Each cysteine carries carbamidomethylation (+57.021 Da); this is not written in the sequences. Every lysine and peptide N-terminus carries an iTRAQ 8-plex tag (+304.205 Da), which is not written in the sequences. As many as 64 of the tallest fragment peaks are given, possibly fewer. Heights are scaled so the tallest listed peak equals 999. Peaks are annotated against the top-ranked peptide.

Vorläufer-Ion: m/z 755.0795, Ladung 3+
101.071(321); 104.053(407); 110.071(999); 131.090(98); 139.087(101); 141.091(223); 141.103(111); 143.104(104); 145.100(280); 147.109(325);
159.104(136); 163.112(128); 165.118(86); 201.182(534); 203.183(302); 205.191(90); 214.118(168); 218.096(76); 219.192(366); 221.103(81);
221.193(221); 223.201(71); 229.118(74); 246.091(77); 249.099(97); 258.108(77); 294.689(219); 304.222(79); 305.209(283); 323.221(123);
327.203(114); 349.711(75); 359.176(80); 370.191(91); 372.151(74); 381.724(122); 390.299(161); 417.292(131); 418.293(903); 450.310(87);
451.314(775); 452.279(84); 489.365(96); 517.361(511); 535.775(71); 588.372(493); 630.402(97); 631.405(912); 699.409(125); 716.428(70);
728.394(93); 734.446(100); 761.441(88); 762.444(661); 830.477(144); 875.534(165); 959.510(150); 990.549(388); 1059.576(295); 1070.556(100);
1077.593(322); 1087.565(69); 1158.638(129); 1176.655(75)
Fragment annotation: {"Q immonium": 101.07, "M immonium": 104.05, "H immonium": 110.07, "internal-VN": 214.12, "internal-LD": 229.12, "internal-QE": 258.11, "y2^2": 294.69, "cleaved tag": 305.21, "internal-QEN": 372.15, "a1": 390.30, "b1": 418.29, "y1": 451.31, "a2": 489.37, "b2": 517.36, "y6-NH3^2": 535.78, "y2": 588.37, "b3": 631.41, "y3-NH3": 699.41, "y3": 716.43, "a4": 734.45, "b4": 762.44, "y4": 830.48, "b5": 875.53, "y5": 959.51, "b6": 990.55, "b7-H2O": 1059.58, "y6-NH3": 1070.56, "b7": 1077.59, "y6": 1087.57, "b8-H2O": 1158.64, "b8": 1176.66}
Likeliest peptide: LVNMLDSVQENQHK
Estimated confidence: confident
Mods: only the fixed ones
Calculated monoisotopic mass: 2262.2252 Da
Error: -3.8 ppm
Backbone bonds with an ion: 13 of 13
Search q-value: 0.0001
Source protein: Caveolae associated protein 2 (CAVIN2, A0A452FAV0)
Species: Capra hircus

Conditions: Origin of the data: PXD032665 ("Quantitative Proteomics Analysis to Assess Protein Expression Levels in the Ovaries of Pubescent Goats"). Organism(s): Capra hircus. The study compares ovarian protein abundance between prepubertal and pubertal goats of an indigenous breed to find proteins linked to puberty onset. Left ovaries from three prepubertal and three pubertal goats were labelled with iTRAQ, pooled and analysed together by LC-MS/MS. Sample details: strain: Anhui white goat; material: ovary; itraq mix: prepubertal and pubertal ovaries. Proteolysis: trypsin. The experiment used Q Exactive HF as its mass spectrometer.